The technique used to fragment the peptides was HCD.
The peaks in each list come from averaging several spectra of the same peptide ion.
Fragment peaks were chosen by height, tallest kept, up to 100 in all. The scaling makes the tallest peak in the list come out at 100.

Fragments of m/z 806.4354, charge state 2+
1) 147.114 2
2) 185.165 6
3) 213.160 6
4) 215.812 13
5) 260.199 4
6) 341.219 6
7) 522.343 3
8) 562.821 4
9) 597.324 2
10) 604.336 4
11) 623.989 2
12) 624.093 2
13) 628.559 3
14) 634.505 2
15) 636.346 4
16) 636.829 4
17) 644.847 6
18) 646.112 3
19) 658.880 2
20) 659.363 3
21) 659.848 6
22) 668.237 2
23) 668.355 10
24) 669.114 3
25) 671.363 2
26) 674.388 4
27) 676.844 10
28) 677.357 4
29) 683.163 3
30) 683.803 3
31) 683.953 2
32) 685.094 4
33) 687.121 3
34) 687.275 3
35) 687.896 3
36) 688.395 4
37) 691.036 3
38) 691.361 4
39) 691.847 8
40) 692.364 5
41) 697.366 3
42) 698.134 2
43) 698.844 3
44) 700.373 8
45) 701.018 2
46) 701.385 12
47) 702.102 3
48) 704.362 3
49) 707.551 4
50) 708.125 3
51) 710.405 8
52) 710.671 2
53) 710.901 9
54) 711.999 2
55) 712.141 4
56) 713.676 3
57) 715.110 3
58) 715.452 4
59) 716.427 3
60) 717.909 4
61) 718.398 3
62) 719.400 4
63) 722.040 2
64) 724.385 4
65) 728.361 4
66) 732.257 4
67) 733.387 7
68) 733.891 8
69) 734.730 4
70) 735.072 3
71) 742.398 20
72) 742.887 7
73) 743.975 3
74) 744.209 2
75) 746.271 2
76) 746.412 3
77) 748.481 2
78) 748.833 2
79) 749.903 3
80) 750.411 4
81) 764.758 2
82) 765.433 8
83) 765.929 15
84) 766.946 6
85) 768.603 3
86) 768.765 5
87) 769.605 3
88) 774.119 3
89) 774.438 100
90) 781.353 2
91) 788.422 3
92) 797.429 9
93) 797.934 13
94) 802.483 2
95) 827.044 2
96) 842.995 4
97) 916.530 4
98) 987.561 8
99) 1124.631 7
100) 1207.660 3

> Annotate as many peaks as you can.
147.114: y1 | 185.165: a2 | 213.160: b2 | 260.199: y2 | 341.219: b3 | 562.821: y9++ | 604.336: y10-CH4SO++ | 636.346: y10++ | 674.388: y5 | 676.844: b11++ | 677.357: b11++ iso1 | 691.361: y11-H2O++ | 691.847: y11-NH3++ | 700.373: y11++ | 717.909: y12-CH4SO++ | 718.398: y12-CH4SO++ iso1 | 724.385: b12-H2O++ | 733.387: b12++ | 733.891: b12++ iso1 | 749.903: y12++ | 750.411: y12++ iso1 | 774.438: p-CH4SO++ | 797.429: p-H2O++ | 797.934: p-NH3++ | 802.483: y6 | 916.530: y7 | 987.561: y8 | 1124.631: y9 | 1207.660: y10-CH4SO

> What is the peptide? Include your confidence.
IVQM[Oxidation]HANKREEIK
Est. probability: 99%

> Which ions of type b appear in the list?
b2, b3, b11 and b12.